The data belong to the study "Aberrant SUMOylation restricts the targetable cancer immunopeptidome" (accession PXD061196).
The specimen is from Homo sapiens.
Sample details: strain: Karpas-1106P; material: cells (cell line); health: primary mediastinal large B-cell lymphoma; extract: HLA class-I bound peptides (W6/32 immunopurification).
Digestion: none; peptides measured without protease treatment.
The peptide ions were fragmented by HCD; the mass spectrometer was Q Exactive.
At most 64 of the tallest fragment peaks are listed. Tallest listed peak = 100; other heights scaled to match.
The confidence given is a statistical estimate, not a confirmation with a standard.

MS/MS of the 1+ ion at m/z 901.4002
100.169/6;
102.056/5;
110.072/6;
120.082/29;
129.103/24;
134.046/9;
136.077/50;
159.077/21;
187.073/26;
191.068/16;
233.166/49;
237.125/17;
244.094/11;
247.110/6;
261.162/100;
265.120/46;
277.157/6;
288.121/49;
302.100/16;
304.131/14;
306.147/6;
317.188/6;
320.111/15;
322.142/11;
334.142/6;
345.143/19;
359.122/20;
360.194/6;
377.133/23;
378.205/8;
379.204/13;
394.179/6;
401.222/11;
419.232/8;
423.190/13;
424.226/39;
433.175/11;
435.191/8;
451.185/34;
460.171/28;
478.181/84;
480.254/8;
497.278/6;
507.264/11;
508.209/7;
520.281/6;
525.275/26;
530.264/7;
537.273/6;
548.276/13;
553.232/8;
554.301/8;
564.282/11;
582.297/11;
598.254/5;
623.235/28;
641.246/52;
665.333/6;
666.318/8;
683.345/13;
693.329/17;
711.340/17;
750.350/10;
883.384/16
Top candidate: FLYTGEGD
Confidence: confident
PTMs: none
Chemical formula: C41H56N8O15
Precursor mass error: +7.1 ppm
Intensity explained: 83%
Bond coverage: 6 of 7
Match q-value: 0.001
Protein: E3 ubiquitin-protein ligase XIAP (XIAP, P98170)
Precursor neutral mass: 900.393 Da
Assigned peaks: immonium E 102.056 | immonium F 120.082 | y1 134.046 | immonium Y 136.077 | TG internal 159.077 | GE internal 187.073 | y2 191.068 | a2 233.166 | YT-CO internal 237.125 | GEG internal 244.094 | YT-H2O internal 247.110 | b2 261.162 | YT internal 265.120 | LY internal 277.157 | TGE internal 288.121 | y3-H2O 302.100 | YTG-H2O internal 304.131 | y3 320.111 | YTG internal 322.142 | TGEG internal 345.143 | y4-H2O 359.122 | LYT-H2O internal 360.194 | y4 377.133 | LYT internal 378.205 | b3 424.226 | YTGE internal 451.185 | y5-H2O 460.171 | y5 478.181 | a4 497.278 | b4-H2O 507.264 | b4 525.275 | a5 554.301 | b5-H2O 564.282 | b5 582.297 | y6-H2O 623.235 | y6 641.246 | a6 683.345 | b6-H2O 693.329 | b6 711.340 | b7-H2O 750.350 | precursor-H2O 883.384